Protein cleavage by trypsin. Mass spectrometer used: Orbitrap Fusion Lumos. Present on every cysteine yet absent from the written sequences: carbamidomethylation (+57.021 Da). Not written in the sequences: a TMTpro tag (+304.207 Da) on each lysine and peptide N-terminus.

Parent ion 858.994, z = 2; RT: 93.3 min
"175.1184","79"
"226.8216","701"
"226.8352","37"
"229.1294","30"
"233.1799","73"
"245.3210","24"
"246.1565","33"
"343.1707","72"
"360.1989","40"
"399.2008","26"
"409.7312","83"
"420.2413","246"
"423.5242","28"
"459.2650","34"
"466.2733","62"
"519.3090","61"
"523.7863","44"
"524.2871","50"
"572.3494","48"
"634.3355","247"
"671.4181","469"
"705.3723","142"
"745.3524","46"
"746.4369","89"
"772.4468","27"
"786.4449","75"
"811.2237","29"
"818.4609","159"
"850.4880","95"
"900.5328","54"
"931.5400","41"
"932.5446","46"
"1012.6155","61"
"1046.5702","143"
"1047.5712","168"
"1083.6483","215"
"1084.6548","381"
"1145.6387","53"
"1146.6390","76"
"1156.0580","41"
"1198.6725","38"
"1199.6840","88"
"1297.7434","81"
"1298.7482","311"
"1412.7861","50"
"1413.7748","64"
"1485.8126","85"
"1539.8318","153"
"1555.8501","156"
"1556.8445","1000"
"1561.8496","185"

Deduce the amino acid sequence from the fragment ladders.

From precursor m/z 858.994 and charge 2+, the neutral mass comes to 1715.973 Da.

We read the y series from the C-terminus, starting from water plus a proton (19.018):
y1 175.1184: +156.1006 = R
y2 246.1565: +71.0381 = A
y3 360.1989: +114.0424 = N
y4 459.2650: +99.0661 = V
y5 572.3494: +113.0844 = L/I
y6 671.4181: +99.0687 = V
y7 786.4449: +115.0268 = D
y9 1012.6155: +226.1706 = maybe L/I + L/I
y10 1083.6483: +71.0328 = A
y11 1198.6725: +115.0242 = D
y12 1297.7434: +99.0709 = V
Subtract the last y ion from the whole peptide (MH+): 419.24 = D with the terminal +304.21

Here is the b series, read from the N-terminus and starting from a proton (1.007):
b1 420.2413: +419.2340 = D with the terminal +304.21
b2 519.3090: +99.0677 = V
b3 634.3355: +115.0265 = D
b4 705.3723: +71.0368 = A
b5 818.4609: +113.0886 = L/I
b6 931.5400: +113.0791 = L/I
b7 1046.5702: +115.0302 = D
b8 1145.6387: +99.0685 = V

The assignment is DVDALIDVLVNAR, and calculation gives its mass as 1715.974 Da. The masses do not tell L from I, so that choice is not read from the ladders.

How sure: very high, 99%
Fragment assignments: 175.12 y1, 229.13 y2-NH3, 246.16 y2, 343.17 y3-NH3, 360.20 y3, 420.24 b1, 459.27 y4, 519.31 b2, 572.35 y5, 634.34 b3, 671.42 y6, 705.37 b4, 786.44 y7, 818.46 b5, 850.49 precursor-NH3++, 931.54 b6, 932.54 b6 iso1, 1012.62 y9, 1046.57 b7, 1047.57 b7 iso1, 1083.65 y10, 1145.64 b8, 1198.67 y11, 1297.74 y12